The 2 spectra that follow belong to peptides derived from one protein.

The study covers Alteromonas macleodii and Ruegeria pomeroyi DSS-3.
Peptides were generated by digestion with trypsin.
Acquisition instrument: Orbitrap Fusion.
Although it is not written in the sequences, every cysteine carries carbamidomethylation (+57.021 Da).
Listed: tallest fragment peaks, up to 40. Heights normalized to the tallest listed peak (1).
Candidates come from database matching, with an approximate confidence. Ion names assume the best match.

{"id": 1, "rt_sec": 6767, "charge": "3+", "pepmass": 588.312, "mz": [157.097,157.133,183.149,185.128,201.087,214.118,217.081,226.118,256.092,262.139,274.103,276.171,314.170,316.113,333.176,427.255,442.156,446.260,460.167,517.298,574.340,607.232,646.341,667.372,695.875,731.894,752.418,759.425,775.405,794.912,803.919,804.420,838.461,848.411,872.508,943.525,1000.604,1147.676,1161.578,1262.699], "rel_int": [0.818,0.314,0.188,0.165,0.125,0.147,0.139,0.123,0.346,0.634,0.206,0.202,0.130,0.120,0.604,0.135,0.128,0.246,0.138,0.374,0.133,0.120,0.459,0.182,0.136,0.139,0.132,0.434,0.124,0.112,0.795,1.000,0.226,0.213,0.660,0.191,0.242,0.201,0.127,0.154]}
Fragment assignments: y2 = 262.139, y3 = 333.176, y4 = 446.260, y5 = 517.298, y6 = 646.341, y7 = 759.425, y8 = 872.508, y9 = 1000.604, y10 = 1147.676, y10²⁺ = 574.340, y11 = 1262.699, y12²⁺ = 667.372, y13²⁺ = 731.894, y14²⁺ = 775.405, y15²⁺ = 803.919, b2 = 157.097, b3 = 214.118, y15-H2O²⁺ = 794.912, internal AL-CO = 157.133, internal AL = 185.128, internal EA = 201.087, internal SE = 217.081, internal GSE-H2O = 256.092, internal GSE = 274.103, internal FK = 276.171, internal IEA = 314.170, internal EAD = 316.113, internal LIEA = 427.255, y15²⁺+i = 804.420
Match: GVGSEADFKLIEALADK
Conf.: confident

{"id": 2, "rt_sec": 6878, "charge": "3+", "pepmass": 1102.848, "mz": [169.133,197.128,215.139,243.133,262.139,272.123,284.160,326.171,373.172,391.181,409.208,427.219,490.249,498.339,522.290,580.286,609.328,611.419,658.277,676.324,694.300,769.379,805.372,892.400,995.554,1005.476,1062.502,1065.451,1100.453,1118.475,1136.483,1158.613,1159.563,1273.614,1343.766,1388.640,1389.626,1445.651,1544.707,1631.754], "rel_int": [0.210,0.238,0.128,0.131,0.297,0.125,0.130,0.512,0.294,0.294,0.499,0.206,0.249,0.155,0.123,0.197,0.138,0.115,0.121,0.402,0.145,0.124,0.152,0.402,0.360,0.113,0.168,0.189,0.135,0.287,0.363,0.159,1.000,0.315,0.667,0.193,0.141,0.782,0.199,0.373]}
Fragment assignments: y2 = 262.139, y3 = 391.181, y4 = 490.249, y5 = 676.324, y6 = 805.372, y7 = 892.400, y8 = 1005.476, y9 = 1062.502, y10 = 1159.563, y10²⁺ = 580.286, y11 = 1273.614, y12 = 1388.640, y13 = 1445.651, y14 = 1544.707, y15 = 1631.754, b7 = 694.300, b12 = 1065.451, b13 = 1136.483, y3-H2O = 373.172, b3-H2O = 272.123, b13-H2O = 1118.475, internal PV-CO = 169.133, internal PV = 197.128, internal TI = 215.139, internal PVE = 326.171, internal PVET = 427.219
Match: TSTFDAAGEGGAAPVETISVGDNPGLSEWVEDK
Conf.: confident

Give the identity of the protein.
Electron transfer flavoprotein subunit alpha (etfA, Q5LVI2, Ruegeria pomeroyi).

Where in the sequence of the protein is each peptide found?
TSTFDAAGEGGAAPVETISVGDNPGLSEWVEDK (149-181), GVGSEADFKLIEALADK (202-218).

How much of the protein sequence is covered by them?
Coverage: 50 of 309 residues, 16%.